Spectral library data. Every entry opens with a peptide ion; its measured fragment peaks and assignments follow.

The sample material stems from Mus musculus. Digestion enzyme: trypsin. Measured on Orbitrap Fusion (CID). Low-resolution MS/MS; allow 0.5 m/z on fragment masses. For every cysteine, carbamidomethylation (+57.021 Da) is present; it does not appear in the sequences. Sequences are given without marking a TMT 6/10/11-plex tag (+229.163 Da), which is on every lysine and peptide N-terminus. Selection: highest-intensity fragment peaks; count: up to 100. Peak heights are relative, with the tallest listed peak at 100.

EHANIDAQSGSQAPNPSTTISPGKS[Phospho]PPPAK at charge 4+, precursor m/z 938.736
369.91:4;
490.92:3;
499.55:3;
501.84:3;
502.86:5;
541.46:2;
550.26:2;
554.76:3;
581.29:2;
583.47:2;
598.91:5;
600.06:3;
659.82:2;
660.65:3;
661.62:4;
668.72:4;
679.06:3;
706.62:6;
707.62:4;
709.01:7;
710.26:2;
725.39:5;
726.18:7;
734.51:11 (b12 2+);
735.43:8;
738.73:33 (y5 or y17 3+);
739.63:11;
743.40:3;
752.48:6;
753.68:3;
756.03:2;
761.01:8;
761.89:8;
762.68:9 (y18 3+);
769.69:23 (b13 2+);
770.51:79;
798.47:3;
810.39:2;
820.57:3;
829.07:3;
859.60:3;
860.47:4;
861.92:2;
866.93:5;
874.16:2;
875.85:10 (b15 2+);
876.87:5;
882.61:3;
890.44:6;
905.43:2;
907.05:3;
909.33:2;
910.48:5;
912.24:6;
913.26:2;
915.03:11 (b16-H2O 2+);
916.29:4;
919.87:4;
927.08:2;
953.24:5 (y15-H3PO4 2+);
954.12:3;
958.63:2;
968.23:2;
973.29:9 (b25-H3PO4 3+);
982.10:2;
993.30:3;
1002.00:7;
1002.89:10;
1010.43:3;
1057.72:3;
1058.42:4;
1059.05:6;
1060.04:10;
1061.26:2;
1069.47:3;
1094.02:2;
1098.74:2;
1107.56:28 (y17 2+);
1108.44:100;
1110.65:3;
1125.54:5;
1143.09:3;
1143.89:7;
1159.65:2;
1160.45:2;
1168.85:2;
1169.69:3;
1192.94:2;
1199.37:5;
1279.55:5;
1321.66:2;
1323.55:2;
1378.86:3;
1380.63:2;
1459.46:3;
1467.89:3 (b12);
1468.92:2 (b12 isotope);
1538.79:10 (b13);
1539.77:7 (b13 isotope);
1540.61:6
Est. probability: 95%

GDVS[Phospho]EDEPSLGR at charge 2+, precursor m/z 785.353
402.38:2;
501.49:1;
529.32:7 (y5);
570.42:2 (b4-H3PO4);
640.40:1;
641.75:1;
658.27:7 (y6);
659.30:2 (y6 isotope);
699.40:1 (b5-H3PO4);
727.33:4;
728.44:1;
735.76:1;
736.36:100 (prec-H3PO4 2+);
737.47:8;
745.79:2;
752.74:4;
760.75:2;
764.23:1;
768.82:2;
773.03:2;
776.52:3 (prec-H2O 2+);
814.57:5 (b6-H3PO4);
844.05:1;
902.36:2;
903.46:1;
912.53:4 (b6);
943.34:3 (b7-H3PO4);
967.98:1;
1041.52:3 (b7);
1070.64:1
Est. probability: 99%

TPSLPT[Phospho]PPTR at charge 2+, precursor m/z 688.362
313.34:1;
331.30:4 (b1);
373.32:1;
376.35:1;
410.38:1;
426.72:1;
452.20:2;
470.20:67 (y4);
471.13:6 (y4 isotope);
479.01:1;
528.23:1;
539.93:2;
550.26:2;
570.78:1;
579.07:1;
582.77:2;
603.57:1;
610.60:1;
619.90:1;
624.32:1;
625.27:1;
628.47:5 (b4);
629.34:2 (b4 isotope);
630.15:4;
631.11:5;
634.86:3;
639.36:100 (prec-H3PO4 2+);
640.31:10;
645.63:2;
648.32:3;
649.14:6;
650.49:3 (y6-H3PO4);
651.37:2;
653.05:2;
654.62:1;
655.86:12;
658.14:1;
659.51:2;
664.00:6;
666.24:2;
667.70:2;
669.02:2;
670.58:2;
671.79:4;
672.65:2;
676.41:2;
679.50:10 (prec-H2O 2+);
680.70:2;
708.96:2;
716.43:1;
719.56:1;
748.61:1;
755.59:2;
790.73:3;
807.43:2;
808.45:67 (b6-H3PO4);
809.75:3;
875.38:1;
888.69:2;
906.68:4 (b6);
945.71:1;
947.32:1;
1045.37:2;
1046.38:2
Est. probability: 98%